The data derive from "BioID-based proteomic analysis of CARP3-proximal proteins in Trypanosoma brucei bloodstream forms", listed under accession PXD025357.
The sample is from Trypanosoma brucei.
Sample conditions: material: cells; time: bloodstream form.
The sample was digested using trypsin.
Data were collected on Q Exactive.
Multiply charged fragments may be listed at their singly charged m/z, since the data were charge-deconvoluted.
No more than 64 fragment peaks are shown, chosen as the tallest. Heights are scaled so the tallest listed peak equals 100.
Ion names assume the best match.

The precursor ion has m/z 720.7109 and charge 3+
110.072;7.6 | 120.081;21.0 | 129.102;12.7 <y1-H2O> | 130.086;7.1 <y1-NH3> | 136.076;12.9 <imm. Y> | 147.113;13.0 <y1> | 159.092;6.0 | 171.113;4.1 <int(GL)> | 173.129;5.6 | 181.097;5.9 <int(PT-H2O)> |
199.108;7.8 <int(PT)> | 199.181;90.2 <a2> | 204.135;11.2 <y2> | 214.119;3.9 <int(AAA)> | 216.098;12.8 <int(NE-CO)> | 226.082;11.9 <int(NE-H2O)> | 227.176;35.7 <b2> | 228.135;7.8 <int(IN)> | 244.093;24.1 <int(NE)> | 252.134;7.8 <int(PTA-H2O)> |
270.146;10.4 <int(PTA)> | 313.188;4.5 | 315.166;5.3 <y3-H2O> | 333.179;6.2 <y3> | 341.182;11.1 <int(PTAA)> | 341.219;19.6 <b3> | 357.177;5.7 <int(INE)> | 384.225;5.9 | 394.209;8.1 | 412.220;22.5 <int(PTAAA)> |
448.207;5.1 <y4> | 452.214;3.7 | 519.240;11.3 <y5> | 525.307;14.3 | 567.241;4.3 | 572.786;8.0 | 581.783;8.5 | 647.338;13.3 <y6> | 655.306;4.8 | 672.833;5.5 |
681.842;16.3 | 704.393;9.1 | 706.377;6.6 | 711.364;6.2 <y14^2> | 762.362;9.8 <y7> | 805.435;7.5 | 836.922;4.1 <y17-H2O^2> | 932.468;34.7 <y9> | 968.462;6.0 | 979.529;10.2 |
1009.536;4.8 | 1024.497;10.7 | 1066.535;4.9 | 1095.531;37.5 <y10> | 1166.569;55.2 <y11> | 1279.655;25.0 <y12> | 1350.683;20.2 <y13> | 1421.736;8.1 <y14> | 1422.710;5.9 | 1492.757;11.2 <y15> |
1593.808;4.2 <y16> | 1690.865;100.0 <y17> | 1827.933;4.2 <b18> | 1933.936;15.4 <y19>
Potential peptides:
1) IINEPTAAAIAYGLDKADEGK - 0.99
Modified residues: none | Calculated monoisotopic mass: 2159.1110 Da | Explained intensity: 79% | Cleavages seen: 18 of 20 | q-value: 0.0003 | Precursor neutral mass: 2159.111 Da